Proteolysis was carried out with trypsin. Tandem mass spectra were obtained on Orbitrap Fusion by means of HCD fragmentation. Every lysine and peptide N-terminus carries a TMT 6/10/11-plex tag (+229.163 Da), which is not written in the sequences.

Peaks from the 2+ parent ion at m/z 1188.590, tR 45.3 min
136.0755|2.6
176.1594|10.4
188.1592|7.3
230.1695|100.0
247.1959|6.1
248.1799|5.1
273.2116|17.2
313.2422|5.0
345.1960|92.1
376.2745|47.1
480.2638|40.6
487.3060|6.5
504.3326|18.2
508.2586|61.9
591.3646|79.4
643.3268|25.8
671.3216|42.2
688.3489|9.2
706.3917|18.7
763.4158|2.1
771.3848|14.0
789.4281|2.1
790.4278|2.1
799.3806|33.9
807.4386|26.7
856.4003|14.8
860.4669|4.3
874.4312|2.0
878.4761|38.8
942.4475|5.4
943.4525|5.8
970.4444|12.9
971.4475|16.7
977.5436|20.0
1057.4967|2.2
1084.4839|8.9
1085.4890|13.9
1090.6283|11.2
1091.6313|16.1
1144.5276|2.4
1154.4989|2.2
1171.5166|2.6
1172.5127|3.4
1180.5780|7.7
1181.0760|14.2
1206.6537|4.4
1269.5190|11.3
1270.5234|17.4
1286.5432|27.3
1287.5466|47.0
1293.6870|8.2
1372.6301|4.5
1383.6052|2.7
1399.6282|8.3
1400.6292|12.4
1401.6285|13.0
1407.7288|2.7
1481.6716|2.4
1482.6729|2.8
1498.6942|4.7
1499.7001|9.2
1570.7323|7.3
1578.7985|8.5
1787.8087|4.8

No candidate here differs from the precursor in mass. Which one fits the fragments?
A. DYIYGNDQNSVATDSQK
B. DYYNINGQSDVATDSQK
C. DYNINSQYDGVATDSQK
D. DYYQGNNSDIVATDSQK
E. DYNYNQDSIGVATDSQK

D (DYYQGNNSDIVATDSQK). Count the b and y ions that match: 11 for A, 12 for B, 11 for C, 19 for D and 11 for E.

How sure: firm
Explained peaks: {"136.0755": "Imm-Y", "230.1695": "cleaved tag", "345.1960": "b1", "376.2745": "y1", "480.2638": "a2", "487.3060": "y2-NH3", "504.3326": "y2", "508.2586": "b2", "591.3646": "y3", "643.3268": "a3", "671.3216": "b3", "706.3917": "y4", "771.3848": "a4", "789.4281": "y5-H2O", "790.4278": "y5-H2O isotope", "799.3806": "b4", "807.4386": "y5", "856.4003": "b5", "860.4669": "y6-H2O", "878.4761": "y6", "942.4475": "a6", "943.4525": "a6 isotope", "970.4444": "b6", "977.5436": "y7", "1084.4839": "b7", "1090.6283": "y8", "1154.4989": "b8-NH3", "1171.5166": "b8", "1172.5127": "b8 isotope", "1269.5190": "b9-NH3", "1270.5234": "b9-NH3 isotope", "1286.5432": "b9", "1399.6282": "b10", "1400.6292": "b10 isotope", "1401.6285": "b10 2nd isotope", "1481.6716": "b11-NH3", "1482.6729": "b11-NH3 isotope", "1498.6942": "b11"}